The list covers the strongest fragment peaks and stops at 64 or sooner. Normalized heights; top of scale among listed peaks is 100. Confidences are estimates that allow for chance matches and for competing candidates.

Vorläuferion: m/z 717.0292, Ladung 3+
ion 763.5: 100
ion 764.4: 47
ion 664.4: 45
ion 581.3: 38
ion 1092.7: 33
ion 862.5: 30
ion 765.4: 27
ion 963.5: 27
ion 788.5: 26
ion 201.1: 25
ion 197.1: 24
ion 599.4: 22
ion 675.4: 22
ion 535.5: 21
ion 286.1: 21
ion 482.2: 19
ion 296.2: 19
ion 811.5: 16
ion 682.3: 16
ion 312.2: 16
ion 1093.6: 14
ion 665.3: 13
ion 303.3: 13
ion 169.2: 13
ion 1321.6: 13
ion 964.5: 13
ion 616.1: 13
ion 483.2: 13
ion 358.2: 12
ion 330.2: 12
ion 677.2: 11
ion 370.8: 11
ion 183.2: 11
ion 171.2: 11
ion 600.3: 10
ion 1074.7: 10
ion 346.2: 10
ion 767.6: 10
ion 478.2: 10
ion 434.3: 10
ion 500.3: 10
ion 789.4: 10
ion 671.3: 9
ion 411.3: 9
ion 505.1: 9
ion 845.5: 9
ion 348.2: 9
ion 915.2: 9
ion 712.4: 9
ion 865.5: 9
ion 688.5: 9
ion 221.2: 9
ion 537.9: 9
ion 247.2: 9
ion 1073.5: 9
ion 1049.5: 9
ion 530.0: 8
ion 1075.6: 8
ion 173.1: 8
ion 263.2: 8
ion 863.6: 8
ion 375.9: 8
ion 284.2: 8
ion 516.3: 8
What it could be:
* VADPVVTFC[Nethylmaleimide]ETVVETSSLK (99%)
PTMs: N-ethylmaleimide on C9
Formula: C95H153N21O33S
Intensity explained: 47%
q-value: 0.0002
Neutral mass: 2148.066 Da
Residues whose order the peaks leave open: V1-A2, P4-V6, F8-C9, S16-K19
Fragment ions: 434.3 is y4; 535.5 is y5 +T; 664.4 is y6 +E; 763.5 is y7 +V; 862.5 is y8 +V; 963.5 is y9 +T; 1092.7 is y10 +E; 171.2 is b2 +VA; 286.1 is b3 +D; 581.3 is b6 +PVV; 682.3 is b7 +T; 845.5 is y8-NH3; 811.5 is b8-H2O; 482.2 is b5 or y9^2; 665.3 is y6 iso1; 764.4 is y7 iso1; 863.6 is y8 iso1; 964.5 is y9 iso1; 1093.6 is y10 iso1

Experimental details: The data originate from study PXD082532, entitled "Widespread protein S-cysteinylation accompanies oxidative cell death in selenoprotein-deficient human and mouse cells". Organisms in this study: Homo sapiens and Mus musculus. Experimental condition: extract: in-gel tryptic digest. Protease: trypsin. Mass spectrometer Orbitrap Fusion Lumos, fragmentation HCD. Low-resolution MS/MS; allow 0.5 m/z on fragment masses.